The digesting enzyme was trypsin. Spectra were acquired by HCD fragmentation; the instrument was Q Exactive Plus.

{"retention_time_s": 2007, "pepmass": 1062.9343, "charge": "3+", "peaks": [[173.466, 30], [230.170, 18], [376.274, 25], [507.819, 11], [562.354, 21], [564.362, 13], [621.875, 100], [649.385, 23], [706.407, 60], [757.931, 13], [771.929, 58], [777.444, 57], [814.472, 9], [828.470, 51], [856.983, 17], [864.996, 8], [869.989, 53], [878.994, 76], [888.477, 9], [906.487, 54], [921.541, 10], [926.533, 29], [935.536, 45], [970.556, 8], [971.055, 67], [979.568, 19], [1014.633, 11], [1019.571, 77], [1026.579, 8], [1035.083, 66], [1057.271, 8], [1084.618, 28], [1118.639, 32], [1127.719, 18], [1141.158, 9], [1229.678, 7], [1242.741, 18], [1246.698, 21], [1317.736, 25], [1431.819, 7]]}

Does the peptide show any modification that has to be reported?
Yes. On the peptide: a TMT 6/10/11-plex tag on the N-terminus, a TMT 6/10/11-plex tag on K3, deamidation on N7 and a TMT 6/10/11-plex tag on K23.

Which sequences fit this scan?
[TMT6plex]-ALK[TMT6plex]NELN[Deamidated]GNELTLAQVLEAGSWK[TMT6plex]
Match probability: 0.99

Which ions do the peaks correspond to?
230.17 -> intact tag, 376.27 -> y1, 507.82 -> b5^2, 562.35 -> y2, 564.36 -> b6^2, 621.88 -> b7^2, 649.39 -> y3, 706.41 -> y4, 771.93 -> b10^2, 777.44 -> y5, 814.47 -> y13-17^2, 828.47 -> b11^2, 869.99 -> b12-18^2, 878.99 -> b12^2, 888.48 -> y6-18, 906.49 -> y6, 926.53 -> b13-18^2, 935.54 -> b13^2, 971.06 -> b14^2, 1014.63 -> b5, 1019.57 -> y7, 1026.58 -> b15-17^2, 1035.08 -> b15^2, 1084.62 -> b16^2, 1118.64 -> y8, 1127.72 -> b6, 1141.16 -> b17^2, 1229.68 -> y9-17, 1242.74 -> b7, 1246.70 -> y9, 1317.74 -> y10

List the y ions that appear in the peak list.
y1, y2, y3, y4, y5, y6, y7, y8, y9 and y10.

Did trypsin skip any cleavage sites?
Count: 1. Location: after K3.